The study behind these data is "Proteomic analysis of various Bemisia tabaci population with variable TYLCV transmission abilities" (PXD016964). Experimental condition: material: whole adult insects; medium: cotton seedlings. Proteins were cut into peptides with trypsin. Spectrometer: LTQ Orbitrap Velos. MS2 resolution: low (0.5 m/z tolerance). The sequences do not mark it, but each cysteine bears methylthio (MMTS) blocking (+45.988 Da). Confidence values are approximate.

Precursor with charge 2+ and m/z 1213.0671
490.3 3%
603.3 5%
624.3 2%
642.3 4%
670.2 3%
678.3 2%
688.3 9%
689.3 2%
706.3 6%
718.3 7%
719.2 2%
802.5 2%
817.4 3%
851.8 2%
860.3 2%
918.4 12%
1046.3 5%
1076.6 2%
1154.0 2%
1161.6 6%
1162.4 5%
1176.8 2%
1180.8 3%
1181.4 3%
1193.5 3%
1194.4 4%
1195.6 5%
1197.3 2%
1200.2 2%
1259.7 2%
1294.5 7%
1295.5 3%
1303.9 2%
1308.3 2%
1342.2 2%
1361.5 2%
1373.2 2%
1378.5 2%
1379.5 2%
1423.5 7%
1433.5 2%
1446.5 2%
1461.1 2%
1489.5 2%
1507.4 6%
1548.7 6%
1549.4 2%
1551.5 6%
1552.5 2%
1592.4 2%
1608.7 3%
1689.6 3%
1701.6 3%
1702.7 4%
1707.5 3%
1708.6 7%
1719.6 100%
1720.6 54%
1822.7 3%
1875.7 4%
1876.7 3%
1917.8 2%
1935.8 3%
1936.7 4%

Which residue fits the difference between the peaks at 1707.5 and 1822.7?
Difference 115.2, in line with aspartate (D) (residue mass 115.0).

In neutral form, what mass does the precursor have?
2424.120 Da [(m/z − 1.00728) × 2].

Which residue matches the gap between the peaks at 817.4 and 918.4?
Measured gap 101.0 versus residue mass 101.0: a match to threonine (T).

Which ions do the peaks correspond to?
y3+ +WER at 490.3 | y4+ +L at 603.3 | y5+ +D at 718.3 | y6+ +V at 817.4 | y7+ +T at 918.4 | y8+ +Q at 1046.3 | y9+ +F at 1193.5 | y10+ +T at 1294.5 | y11+ +E at 1423.5 | y12+ +Q at 1551.5 | y14+ +PA at 1719.6 | y14++ at 860.3 | y16+ +GV at 1875.7 | y18++ +EM[Oxidation] at 1076.6 | b7+ at 706.3 | b14+ at 1507.4 | b15+ +T at 1608.7 | b16+ +V at 1707.5 | b17+ +D at 1822.7 | b18+ +L at 1935.8 | y14-H2O+ at 1701.6 | y14-NH3+ at 1702.7 | b7-H2O+ at 688.3 | b13-H2O+ at 1361.5 | b14-H2O+ at 1489.5 | b16-H2O+ at 1689.6 | b18-H2O+ at 1917.8 | a7+ at 678.3 | b7-H2O+ iso1 at 689.3 | y5+ iso1 at 719.2 | y10+ iso1 at 1295.5 | y12+ iso1 at 1552.5 | y14+ iso1 at 1720.6 | y16+ iso1 at 1876.7 | b18+ iso1 at 1936.7

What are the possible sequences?
#1 TATEM[Oxidation]GVPAQETFQTVDLWER: confident, 99%